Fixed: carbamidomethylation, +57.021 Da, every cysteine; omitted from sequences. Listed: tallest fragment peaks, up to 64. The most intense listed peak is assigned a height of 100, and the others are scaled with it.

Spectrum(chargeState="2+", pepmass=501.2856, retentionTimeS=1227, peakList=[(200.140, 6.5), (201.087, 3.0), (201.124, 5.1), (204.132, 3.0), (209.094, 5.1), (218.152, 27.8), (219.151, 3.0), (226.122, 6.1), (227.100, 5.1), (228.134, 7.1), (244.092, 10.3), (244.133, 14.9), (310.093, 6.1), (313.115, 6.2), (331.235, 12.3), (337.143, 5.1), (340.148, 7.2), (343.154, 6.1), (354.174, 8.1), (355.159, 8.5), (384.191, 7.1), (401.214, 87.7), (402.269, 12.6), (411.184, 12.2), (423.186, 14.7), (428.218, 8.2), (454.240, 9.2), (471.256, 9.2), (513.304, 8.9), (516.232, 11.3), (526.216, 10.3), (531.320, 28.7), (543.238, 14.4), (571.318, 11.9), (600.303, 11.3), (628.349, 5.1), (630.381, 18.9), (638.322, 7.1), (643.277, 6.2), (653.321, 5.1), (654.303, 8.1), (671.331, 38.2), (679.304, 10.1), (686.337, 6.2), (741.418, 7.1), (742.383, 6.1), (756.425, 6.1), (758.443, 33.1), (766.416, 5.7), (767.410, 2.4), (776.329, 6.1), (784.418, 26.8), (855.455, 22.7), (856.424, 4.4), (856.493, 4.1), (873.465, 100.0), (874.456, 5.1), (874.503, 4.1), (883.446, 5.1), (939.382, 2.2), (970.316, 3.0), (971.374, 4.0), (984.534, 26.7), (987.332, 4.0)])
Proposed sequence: KDQVEALAK [99%]
Theoretical neutral mass: 1000.5553 Da | Precursor mass error: +1.3 ppm | Explained intensity: 57% | Cleavages seen: 8 of 8 | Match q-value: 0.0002
Annotation: 200.14 y2-H2O, 201.09 internal-EA, 201.12 y2-NH3, 218.15 y2, 226.12 b2-H2O, 227.10 b2-NH3, 228.13 internal-QV, 244.09 internal-DQ, 244.13 b2, 331.24 y3, 354.17 b3-H2O, 355.16 b3-NH3, 402.27 y4, 471.26 b4, 513.30 y5-H2O, 531.32 y5, 600.30 b5, 630.38 y6, 653.32 b6-H2O, 654.30 b6-NH3, 671.33 b6, 741.42 y7-NH3, 756.43 a7, 758.44 y7, 766.42 b7-H2O, 784.42 b7, 855.46 b8, 873.47 y8

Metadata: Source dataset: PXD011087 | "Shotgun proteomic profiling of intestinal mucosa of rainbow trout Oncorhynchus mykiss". Sampled organism(s): Oncorhynchus mykiss. Experimental condition: material: posterior intestinal mucosa; treatment: Yersinia ruckeri biotype 2 (A7959-11) bath exposure; time: 3 days post exposure; extract: FASP tryptic digest. Proteolytic enzyme: trypsin. Spectrometer: TripleTOF 5600.